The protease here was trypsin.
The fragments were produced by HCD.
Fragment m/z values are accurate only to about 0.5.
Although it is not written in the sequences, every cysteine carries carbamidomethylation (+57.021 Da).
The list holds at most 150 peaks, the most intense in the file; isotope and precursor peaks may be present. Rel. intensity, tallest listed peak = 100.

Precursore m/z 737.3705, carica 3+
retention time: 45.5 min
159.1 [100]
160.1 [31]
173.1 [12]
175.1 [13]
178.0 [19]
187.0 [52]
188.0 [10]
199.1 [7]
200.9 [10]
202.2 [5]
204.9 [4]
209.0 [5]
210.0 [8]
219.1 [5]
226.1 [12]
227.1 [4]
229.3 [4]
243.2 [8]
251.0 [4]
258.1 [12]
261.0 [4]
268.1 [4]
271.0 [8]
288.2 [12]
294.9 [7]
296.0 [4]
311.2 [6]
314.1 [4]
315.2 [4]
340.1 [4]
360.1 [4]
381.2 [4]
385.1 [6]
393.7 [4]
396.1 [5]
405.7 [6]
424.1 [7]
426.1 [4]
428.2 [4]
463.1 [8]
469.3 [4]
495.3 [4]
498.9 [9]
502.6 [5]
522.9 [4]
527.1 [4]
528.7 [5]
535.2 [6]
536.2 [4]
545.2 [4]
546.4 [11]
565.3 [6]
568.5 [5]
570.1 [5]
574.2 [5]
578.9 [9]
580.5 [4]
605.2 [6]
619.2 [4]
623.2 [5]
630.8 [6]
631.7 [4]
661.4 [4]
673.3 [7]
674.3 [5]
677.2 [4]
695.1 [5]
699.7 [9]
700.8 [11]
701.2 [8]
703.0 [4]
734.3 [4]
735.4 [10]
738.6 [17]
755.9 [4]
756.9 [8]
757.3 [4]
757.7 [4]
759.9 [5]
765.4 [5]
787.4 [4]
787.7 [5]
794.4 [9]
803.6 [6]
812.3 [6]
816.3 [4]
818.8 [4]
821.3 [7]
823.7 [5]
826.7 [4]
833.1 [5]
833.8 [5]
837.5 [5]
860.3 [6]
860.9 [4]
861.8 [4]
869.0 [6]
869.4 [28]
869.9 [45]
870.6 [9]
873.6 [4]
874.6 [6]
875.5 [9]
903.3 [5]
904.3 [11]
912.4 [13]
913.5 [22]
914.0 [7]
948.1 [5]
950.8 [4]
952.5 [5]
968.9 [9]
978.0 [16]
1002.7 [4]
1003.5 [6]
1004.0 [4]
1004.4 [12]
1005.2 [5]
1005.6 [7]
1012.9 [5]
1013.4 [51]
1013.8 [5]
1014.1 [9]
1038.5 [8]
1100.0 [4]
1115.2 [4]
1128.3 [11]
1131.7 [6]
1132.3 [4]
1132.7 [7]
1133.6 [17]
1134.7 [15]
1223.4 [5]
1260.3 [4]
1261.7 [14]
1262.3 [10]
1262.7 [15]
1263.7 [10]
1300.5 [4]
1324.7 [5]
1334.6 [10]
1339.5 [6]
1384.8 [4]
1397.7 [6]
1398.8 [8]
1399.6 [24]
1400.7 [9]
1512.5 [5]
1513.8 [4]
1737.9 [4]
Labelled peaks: y1 +R = 175.1 | y2 +L = 288.2 | y4 +EQ(+0.98) = 546.4 | y6 +LK = 787.4 | y8 +ES = 1003.5 | y10 +EE = 1261.7 | y11(2+) +H = 699.7 | y12(2+) +L = 756.9 | y14(2+) +PQ = 869.4 | y15(2+) +S = 912.4 | b2 +SV = 187.0 | b3 +A = 258.1 | b8-H2O = 794.4 | a2 = 159.1
Peptide: SVAESPQLHEEESLKEQ(+0.98)LR, very strong, 98%
PTMs: deamidation on Q17 | Molecular formula: C93H152N26O36 | Error: +1.5 ppm | Bond coverage: 12 of 18 | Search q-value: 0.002 | Precursor neutral mass: 2209.090 Da | Residues whose order the peaks leave open: S1-V2, P6-Q7, E12-S13, L14-K15, E16-Q17